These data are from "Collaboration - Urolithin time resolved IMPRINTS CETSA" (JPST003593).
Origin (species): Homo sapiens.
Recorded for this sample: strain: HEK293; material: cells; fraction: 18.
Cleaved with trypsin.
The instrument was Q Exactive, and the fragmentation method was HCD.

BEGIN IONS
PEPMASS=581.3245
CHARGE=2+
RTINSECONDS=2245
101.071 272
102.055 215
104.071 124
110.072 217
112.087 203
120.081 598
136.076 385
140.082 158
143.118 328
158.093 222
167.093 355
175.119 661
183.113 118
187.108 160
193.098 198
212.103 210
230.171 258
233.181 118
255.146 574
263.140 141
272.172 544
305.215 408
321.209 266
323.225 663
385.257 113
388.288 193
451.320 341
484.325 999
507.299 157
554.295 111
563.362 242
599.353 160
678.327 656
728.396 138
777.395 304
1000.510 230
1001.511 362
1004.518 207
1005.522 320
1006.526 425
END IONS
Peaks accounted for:
E immonium: 102.055
R-NH3 immonium: 112.087
y1-NH3: 158.093
y1: 175.119
y2-NH3: 255.146
y2: 272.172
intact tag: 305.215
y3: 385.257
y4: 484.325
y5: 599.353
b3: 678.327
y6: 728.396
b4: 777.395
Best hit: (tmtpro)-EEDVIPR
Conf.: firm, 99%
Mods: a TMTpro tag on the N-terminus; Molecular formula: C44[13C]7H85N11[15N]2O17; Error: -1.5 ppm; Backbone bonds with an ion: 6 of 6; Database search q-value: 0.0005; Organism: Homo sapiens; Residues the ladder does not order: none